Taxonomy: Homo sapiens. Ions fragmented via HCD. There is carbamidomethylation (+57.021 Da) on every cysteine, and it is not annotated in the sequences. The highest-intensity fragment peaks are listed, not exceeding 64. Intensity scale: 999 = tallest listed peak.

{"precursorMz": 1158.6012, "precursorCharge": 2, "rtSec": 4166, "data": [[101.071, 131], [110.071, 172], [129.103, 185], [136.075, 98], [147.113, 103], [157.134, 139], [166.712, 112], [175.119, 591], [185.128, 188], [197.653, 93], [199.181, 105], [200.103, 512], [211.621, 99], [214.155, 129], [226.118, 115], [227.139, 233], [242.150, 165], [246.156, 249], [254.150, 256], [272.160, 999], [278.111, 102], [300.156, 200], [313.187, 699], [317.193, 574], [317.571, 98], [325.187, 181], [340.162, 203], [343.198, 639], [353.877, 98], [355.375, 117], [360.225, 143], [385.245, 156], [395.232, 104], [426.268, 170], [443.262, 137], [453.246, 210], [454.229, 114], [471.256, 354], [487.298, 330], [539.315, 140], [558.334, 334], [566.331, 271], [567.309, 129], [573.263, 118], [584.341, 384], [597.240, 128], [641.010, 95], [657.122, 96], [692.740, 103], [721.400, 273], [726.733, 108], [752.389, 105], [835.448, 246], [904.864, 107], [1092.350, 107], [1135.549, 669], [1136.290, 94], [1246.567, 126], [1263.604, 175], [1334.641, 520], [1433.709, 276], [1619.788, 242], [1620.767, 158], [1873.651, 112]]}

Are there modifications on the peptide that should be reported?
No, there is none to report.

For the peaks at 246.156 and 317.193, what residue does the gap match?
The spacing comes out at 71.037. That corresponds to alanine (A), residue mass 71.037.

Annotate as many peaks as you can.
[(175.119, "y1 +R"), (246.156, "y2 +A"), (317.193, "y3 +A"), (487.298, "y5 +GI"), (558.334, "y6 +A"), (721.400, "y7 +Y"), (835.448, "y8 +N"), (1135.549, "y11 +GNE"), (1263.604, "y12 +Q"), (1334.641, "y13 +A"), (1433.709, "y14 +V"), (1619.788, "y16 +GE"), (272.160, "b3 +SAI"), (343.198, "b4 +A"), (471.256, "b5 +Q"), (584.341, "b6 +L"), (254.150, "b3-H2O"), (325.187, "b4-H2O"), (453.246, "b5-H2O"), (454.229, "b5-NH3"), (566.331, "b6-H2O"), (567.309, "b6-NH3"), (443.262, "a5"), (157.134, "int(AI-CO)"), (185.128, "int(AI)"), (200.103, "int(AQ)"), (214.155, "int(QL-CO)"), (242.150, "int(QL)"), (278.111, "int(NY)"), (300.156, "int(LGE)"), (313.187, "int(IAQ)"), (426.268, "int(IAQL)"), (101.071, "imm Q"), (136.075, "imm Y")]

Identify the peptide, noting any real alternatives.
SAIAQLLGEVAQGNENYAGIAAR (prob. 99%)